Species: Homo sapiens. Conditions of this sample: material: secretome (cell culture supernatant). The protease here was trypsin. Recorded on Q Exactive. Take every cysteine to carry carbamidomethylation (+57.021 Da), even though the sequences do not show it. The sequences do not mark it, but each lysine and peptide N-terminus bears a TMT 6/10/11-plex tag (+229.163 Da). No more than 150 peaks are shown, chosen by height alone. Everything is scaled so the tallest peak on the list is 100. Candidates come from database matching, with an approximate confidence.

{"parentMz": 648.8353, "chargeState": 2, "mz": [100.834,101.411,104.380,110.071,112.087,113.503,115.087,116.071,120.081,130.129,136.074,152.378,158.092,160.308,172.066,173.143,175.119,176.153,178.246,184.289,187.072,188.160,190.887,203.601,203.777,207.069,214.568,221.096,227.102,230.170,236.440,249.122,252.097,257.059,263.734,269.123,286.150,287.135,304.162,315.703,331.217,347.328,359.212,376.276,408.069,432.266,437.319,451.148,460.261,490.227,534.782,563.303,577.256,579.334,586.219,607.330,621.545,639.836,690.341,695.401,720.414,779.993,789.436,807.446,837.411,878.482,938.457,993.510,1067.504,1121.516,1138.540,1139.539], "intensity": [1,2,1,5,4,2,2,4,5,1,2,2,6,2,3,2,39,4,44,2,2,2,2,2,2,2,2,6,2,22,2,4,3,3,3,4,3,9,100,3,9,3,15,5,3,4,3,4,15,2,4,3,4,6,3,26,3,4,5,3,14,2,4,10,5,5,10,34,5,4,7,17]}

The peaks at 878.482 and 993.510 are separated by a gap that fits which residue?
Observed difference: 115.028. Matching residue: aspartate (D). Residue mass: 115.027.

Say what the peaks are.
112.087  immonium R-NH3
120.081  immonium F
130.129  tag reporter
158.092  y1-NH3
175.119  y1
187.072  internal-AD
230.170  intact tag
249.122  internal-TF
286.150  y2-H2O
287.135  y2-NH3
304.162  y2
331.217  a1
359.212  b1
432.266  a2
460.261  b2
490.227  y4
577.256  y5
579.334  a3
607.330  b3
639.836  prec-H2O²⁺
690.341  y6
720.414  b4
789.436  b5-H2O
807.446  b5
837.411  y7
878.482  b6
938.457  y8
993.510  b7

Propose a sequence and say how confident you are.
ETFLSADER, probability 99%

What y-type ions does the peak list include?
y1, y2, y4, y5, y6, y7 and y8.

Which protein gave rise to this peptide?
Phosphoinositide 3-kinase regulatory subunit 4 (PIK3R4, Q99570), residues 334 to 342.

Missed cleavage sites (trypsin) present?
None were missed.